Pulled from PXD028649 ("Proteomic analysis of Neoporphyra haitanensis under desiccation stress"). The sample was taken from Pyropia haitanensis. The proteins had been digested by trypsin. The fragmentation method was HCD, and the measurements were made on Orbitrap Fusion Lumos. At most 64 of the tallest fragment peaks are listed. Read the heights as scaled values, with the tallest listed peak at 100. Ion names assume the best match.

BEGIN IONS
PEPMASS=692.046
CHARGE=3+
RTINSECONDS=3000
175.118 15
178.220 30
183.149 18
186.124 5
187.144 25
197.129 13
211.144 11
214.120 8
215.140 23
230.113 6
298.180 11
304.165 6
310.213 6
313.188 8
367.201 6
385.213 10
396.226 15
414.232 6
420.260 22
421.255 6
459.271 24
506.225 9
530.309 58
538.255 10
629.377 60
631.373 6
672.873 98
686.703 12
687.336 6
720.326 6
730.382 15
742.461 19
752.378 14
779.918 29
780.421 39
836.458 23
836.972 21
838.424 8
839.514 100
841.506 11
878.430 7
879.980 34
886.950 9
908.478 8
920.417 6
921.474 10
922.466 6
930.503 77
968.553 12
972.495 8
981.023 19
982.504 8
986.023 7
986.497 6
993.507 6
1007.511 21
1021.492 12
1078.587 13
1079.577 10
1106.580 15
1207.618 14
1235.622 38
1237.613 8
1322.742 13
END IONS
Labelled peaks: 175.12 [y(1) +R]; 459.27 [y(4) +GQV]; 530.31 [y(5) +A]; 629.38 [y(6) +V]; 742.46 [y(7) +L]; 839.51 [y(8) +P]; 420.26 [y(8)++]; 968.55 [y(9) +E]; 1322.74 [y(13)]; 730.38 [y(14)++ +D(+21.98)]; 779.92 [y(15)++ +V]; 836.46 [y(16)++ +L]; 879.98 [y(17)++ +S]; 930.50 [y(18)++ +T]; 981.02 [y(19)++ +T]; 215.14 [b(2) +LT]; 752.38 [b(7)]; 1007.51 [b(10) +PTG]; 1106.58 [b(11) +V]; 1235.62 [b(12) +E]; 197.13 [b(2)-H2O]; 298.18 [b(3)-H2O]; 385.21 [b(4)-H2O]; 187.14 [a(2)]; 1078.59 [a(11)]; 1207.62 [a(12)]; 183.15 [int PL-CO]; 211.14 [int PL]; 310.21 [int PLV]; 780.42 [y(15)++ 13C]
Proposed peptide: LTTSLVDPTGVEPLVAGQVR, carrying a sodium ion in place of a proton (+21.982 Da) at an undetermined site
Posterior probability: 0.90
Other candidates: nothing close
From protein: Lipoxygenase (lox, J7JU42) | Position in protein: 43-62 | Precursor neutral mass: 2073.116 Da